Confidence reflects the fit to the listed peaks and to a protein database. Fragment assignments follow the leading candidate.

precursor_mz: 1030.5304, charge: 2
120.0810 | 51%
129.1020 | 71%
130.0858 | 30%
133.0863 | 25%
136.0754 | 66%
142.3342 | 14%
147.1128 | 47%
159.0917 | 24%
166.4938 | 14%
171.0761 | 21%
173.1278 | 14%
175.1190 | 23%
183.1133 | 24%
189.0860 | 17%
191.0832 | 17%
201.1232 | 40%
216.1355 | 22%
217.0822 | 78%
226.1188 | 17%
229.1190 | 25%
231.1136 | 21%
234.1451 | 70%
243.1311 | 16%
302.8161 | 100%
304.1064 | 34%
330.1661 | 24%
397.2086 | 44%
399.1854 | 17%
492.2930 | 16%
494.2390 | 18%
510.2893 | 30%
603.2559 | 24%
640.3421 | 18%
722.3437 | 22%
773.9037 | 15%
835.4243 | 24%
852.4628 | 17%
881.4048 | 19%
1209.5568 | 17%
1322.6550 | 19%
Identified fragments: y1-H2O 129.1020, y1-NH3 130.0858, Imm-Y 136.0754, y1 147.1128, int. LS-CO 173.1278, int. LS-H2O 183.1133, a2 189.0860, int. LS 201.1232, y2-H2O 216.1355, b2 217.0822, int. DL 229.1190, y2 234.1451, b3 330.1661, y3 397.2086, b4-H2O 399.1854, int. INEH 494.2390, y4 510.2893, b6 603.2559, b12 1322.6550
Match: TDLSADINEHLIVELYSK (secure, 99%)
Mods: none; Elemental formula: C91H146N22O32; Calculated mass: 2059.0474 Da; Precursor error: -0.5 ppm; Intensity explained: 56%; Backbone bonds with an ion: 8 of 17; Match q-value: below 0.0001; Observed mass: 2059.046 Da; Stretches of unproven order: T1-D2, S4-D6, I7-I12, V13-E14

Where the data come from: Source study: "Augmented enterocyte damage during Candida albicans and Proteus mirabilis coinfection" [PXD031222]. Organisms in this study: Candida albicans and Proteus mirabilis HI4320. The digesting enzyme was trypsin. Instrument = Q Exactive HF.